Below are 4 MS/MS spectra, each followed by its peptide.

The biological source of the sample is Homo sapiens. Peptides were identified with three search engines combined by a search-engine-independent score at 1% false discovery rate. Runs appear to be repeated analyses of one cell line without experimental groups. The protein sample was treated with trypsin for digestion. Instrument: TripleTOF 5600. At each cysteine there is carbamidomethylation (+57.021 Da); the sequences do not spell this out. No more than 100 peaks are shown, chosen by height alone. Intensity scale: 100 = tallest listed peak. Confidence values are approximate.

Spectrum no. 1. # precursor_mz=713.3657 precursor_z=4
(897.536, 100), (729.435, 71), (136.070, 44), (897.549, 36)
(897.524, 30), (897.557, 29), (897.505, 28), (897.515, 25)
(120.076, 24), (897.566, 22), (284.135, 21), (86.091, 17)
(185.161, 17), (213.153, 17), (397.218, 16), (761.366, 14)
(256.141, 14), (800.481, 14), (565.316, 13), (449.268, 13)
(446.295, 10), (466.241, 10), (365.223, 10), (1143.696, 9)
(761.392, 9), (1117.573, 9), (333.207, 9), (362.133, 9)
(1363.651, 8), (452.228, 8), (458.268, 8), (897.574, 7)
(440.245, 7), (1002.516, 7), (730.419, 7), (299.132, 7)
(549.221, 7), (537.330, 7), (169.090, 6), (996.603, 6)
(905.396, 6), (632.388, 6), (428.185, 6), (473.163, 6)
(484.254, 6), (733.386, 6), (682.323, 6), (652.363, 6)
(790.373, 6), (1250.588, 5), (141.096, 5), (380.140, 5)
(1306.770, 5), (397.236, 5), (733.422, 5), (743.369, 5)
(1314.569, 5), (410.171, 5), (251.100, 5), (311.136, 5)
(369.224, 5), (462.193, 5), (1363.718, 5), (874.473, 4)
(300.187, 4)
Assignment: IVSSASTDLQDYTYYFVPAPWLSVK 0.90
Peak annotations:
ion	m/z
b3	300.187
y3	333.207
y6²⁺	365.223
internal YTY-H2O	410.171
internal YTY	428.185
b5-H2O	440.245
y4	446.295
y8²⁺	449.268
b5	458.268
internal PAPWL	565.316
y5	632.388
y6	729.435
b8-H2O	743.369
b8	761.366
y7	800.481
b9	874.473
y8	897.515
y9	996.603
b10	1002.516
b13-H2O	1363.651

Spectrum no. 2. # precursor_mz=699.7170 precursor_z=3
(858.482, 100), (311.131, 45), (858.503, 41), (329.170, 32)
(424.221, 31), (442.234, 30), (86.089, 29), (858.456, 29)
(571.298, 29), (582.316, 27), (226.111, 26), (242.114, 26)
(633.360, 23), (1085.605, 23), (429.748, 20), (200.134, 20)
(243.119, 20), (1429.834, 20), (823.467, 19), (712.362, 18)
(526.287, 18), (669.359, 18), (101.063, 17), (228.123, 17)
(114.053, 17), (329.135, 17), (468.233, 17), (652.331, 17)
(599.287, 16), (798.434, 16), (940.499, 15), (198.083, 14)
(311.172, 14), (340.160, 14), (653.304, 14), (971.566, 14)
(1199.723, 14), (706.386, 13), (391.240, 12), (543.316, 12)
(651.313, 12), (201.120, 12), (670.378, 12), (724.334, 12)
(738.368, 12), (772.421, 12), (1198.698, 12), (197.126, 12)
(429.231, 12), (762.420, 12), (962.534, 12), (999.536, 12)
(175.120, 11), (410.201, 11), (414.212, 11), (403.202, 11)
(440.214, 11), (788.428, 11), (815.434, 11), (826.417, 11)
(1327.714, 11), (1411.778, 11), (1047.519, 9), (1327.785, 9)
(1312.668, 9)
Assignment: [Acetyl]-AQSINITELNLPQLEMLK 0.99
Peak annotations:
ion	m/z
b1	114.053
b2	242.114
b3-H2O	311.131
y3	391.240
b4-H2O	424.221
y7²⁺	429.748
b4	442.234
y9²⁺	543.316
internal PQLEM	599.287
y5	633.360
b6-NH3	652.331
b6	669.359
y12-NH3²⁺	706.386
y13-H2O²⁺	762.420
y7	858.482
y8	971.566
y9	1085.605
y10	1198.698
y11	1327.714
y12-NH3	1411.778

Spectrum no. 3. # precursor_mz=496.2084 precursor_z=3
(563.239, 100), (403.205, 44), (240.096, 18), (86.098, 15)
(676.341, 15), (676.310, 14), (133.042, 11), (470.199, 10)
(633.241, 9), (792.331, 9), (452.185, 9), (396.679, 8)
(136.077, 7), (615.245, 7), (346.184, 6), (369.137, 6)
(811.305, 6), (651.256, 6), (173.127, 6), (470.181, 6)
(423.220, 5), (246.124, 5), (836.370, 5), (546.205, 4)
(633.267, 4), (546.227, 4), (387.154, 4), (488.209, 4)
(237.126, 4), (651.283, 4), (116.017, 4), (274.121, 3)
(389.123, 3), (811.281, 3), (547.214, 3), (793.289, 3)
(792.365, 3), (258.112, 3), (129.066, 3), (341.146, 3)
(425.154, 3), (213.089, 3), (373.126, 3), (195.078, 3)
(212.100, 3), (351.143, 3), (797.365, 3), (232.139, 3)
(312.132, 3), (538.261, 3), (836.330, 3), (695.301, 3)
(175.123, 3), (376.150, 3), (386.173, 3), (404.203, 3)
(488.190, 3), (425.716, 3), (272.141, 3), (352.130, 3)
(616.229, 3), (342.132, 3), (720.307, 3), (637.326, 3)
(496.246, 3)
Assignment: EQETYCICGNGR 0.99
Peak annotations:
ion	m/z
immonium L/I	86.098
immonium C(cam)	133.042
immonium Y	136.077
y2	232.139
b2-H2O	240.096
internal CI-CO	246.124
b2	258.112
internal CI	274.121
y3	346.184
b3-H2O	369.137
y4-NH3	386.173
b3	387.154
internal CGNG	389.123
y4	403.205
b4-H2O	470.181
b4	488.190
y5-NH3	546.205
y5-NH3 iso1	547.214
y5	563.239
y10²⁺	615.245
b5-H2O	633.241
b5	651.256
y6	676.310
b6-H2O	793.289
b6	811.281
y7	836.330

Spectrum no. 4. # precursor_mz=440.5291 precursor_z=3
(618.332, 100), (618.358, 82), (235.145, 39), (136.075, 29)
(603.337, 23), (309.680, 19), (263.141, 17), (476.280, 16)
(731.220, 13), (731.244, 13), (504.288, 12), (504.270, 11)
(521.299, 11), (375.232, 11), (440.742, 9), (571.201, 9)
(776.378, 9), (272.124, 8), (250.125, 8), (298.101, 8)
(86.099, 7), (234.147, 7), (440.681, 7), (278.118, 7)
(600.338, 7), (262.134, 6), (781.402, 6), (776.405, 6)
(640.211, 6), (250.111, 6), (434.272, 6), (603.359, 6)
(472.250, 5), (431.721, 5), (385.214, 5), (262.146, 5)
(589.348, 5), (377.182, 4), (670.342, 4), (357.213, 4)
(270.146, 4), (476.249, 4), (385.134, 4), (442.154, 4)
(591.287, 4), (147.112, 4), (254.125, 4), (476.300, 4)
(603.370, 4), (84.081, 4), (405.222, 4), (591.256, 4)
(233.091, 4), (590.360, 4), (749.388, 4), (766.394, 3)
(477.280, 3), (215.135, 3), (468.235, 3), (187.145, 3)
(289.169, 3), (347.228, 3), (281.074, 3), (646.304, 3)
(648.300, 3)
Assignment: CHSGECITLDK 0.90
Peak annotations:
ion	m/z
immonium K-NH3	84.081
immonium L/I	86.099
y1	147.112
y2	262.146
b2	298.101
y3-H2O	357.213
y3	375.232
b3	385.134
b4	442.154
y8²⁺	468.235
y4	476.280
y4 iso1	477.280
b5	571.201
y5	589.348
b6	731.220
y6	749.388